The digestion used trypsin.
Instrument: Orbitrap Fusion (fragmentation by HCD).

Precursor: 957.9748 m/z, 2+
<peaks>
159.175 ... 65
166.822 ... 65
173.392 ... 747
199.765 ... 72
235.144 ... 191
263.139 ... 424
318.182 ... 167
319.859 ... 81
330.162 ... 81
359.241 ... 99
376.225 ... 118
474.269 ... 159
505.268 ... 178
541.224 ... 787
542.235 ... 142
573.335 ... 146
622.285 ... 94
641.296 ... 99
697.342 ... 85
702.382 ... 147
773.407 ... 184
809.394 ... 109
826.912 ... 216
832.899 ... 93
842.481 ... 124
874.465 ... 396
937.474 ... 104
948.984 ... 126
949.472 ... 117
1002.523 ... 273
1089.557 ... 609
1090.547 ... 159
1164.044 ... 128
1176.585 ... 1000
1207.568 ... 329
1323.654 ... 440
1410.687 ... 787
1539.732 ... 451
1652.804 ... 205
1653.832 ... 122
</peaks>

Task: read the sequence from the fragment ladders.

Charge 2+ and m/z 957.9748 put the neutral mass of the precursor at 1913.935 Da.

y ladder (C-terminus first), start = water + proton (19.018):
y(n) 359.241: +340.223 = unidentified residues
y(n) 474.269: +115.028 = D
y(n) 573.335: +99.066 = V
y(n) 702.382: +129.047 = E
y(n) 773.407: +71.025 = A
y(n) 874.465: +101.058 = T
y(n) 1002.523: +128.058 = Q
y(n) 1089.557: +87.034 = S
y(n) 1176.585: +87.028 = S
y(n) 1323.654: +147.069 = F
y(n) 1410.687: +87.033 = S
y(n) 1539.732: +129.045 = E
y(n) 1652.804: +113.072 = L/I
Beyond the last y ion, up to the whole peptide (MH+): 262.14 = a mass that would fit V + Y

With a proton (1.007) as the starting point, the b ladder from the N-terminus reads:
b2 263.139: +262.132 = a mass that would fit V + Y
b3 376.225: +113.086 = L/I
b4 505.268: +129.043 = E

Partial sequence: [262.132]LESFSSQTAEVD[340.223]. L is written for L/I.

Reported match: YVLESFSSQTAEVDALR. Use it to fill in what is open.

YV accounts for the 262.132 gap (calc. 262.132).
ALR accounts for the 340.223 gap (calc. 340.222).
Its calculated mass is 1913.937 Da, and the precursor gives 1913.935.

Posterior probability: 99%
Interpreted peaks: a2 = 235.14; b2 = 263.14; y3 = 359.24; b3 = 376.23; y4 = 474.27; b4 = 505.27; y5 = 573.34; y13-NH3^2+ = 697.34; y6 = 702.38; y7 = 773.41; y15^2+ = 826.91; y8 = 874.47; precursor-NH3^2+ = 949.47; y9 = 1002.52; y10 = 1089.56; y11 = 1176.59; y12 = 1323.65; y13 = 1410.69; y14 = 1539.73; y15 = 1652.80